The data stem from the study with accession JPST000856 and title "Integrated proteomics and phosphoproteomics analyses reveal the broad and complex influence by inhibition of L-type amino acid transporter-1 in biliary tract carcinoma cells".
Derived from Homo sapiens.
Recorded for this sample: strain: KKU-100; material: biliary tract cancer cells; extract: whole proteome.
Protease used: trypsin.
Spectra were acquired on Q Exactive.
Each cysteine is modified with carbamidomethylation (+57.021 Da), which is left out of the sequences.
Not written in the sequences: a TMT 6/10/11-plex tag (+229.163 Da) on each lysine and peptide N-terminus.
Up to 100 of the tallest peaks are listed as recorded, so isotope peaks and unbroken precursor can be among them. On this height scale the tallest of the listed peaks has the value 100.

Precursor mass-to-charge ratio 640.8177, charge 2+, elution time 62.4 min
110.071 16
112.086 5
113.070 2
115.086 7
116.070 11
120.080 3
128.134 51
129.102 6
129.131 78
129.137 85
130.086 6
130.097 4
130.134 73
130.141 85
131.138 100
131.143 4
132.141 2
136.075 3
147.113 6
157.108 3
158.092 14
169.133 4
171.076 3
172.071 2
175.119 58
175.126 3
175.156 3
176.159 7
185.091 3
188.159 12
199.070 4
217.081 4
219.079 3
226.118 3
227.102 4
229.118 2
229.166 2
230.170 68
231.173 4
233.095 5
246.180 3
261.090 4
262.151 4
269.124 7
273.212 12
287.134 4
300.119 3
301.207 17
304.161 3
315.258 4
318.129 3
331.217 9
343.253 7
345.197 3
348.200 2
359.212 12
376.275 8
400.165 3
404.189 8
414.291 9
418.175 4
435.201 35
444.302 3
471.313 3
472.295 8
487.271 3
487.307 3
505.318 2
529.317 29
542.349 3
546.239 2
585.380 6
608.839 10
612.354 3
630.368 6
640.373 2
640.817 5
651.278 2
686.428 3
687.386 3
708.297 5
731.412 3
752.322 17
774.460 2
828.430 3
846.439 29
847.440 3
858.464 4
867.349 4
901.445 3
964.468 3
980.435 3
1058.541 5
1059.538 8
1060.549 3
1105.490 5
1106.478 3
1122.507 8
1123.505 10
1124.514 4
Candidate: ALDTTDMER
P(correct): 90%
Mods: only the fixed ones
Molecular formula: C49[13C]4H90N13[15N]O20S
Theoretical neutral mass: 1279.6281 Da
Precursor mass error: -5.7 ppm
Intensity explained: 73%
Backbone bonds with an ion: 8 of 8
Organism: Homo sapiens
Stretches of unproven order: none
Annotation: 175.119: y1 +R | 304.161: y2 +E | 435.201: y3 +M | 651.278: y5 +TD | 752.322: y6 +T | 867.349: y7 +D | 980.435: y8 +L | 301.207: b1 +A | 414.291: b2 +L | 529.317: b3 +D | 630.368: b4 +T | 731.412: b5 +T | 846.439: b6 +D | 157.108: y1-H2O | 158.092: y1-NH3 | 287.134: y2-NH3 | 418.175: y3-NH3 | 612.354: b4-H2O | 828.430: b6-H2O | 273.212: a1 | 640.817: prec(2+) | 300.119: int(DTT-H2O) | 318.129: int(DTT) | 112.086: imm(R-NH3) | 230.170: tag ion | 128.134: reporter ion | 129.131: reporter ion | 129.137: reporter ion | 130.134: reporter ion | 130.141: reporter ion | 131.138: reporter ion | 131.143: reporter ion | 132.141: reporter ion 13C | 231.173: tag ion 13C | 847.440: b6 13C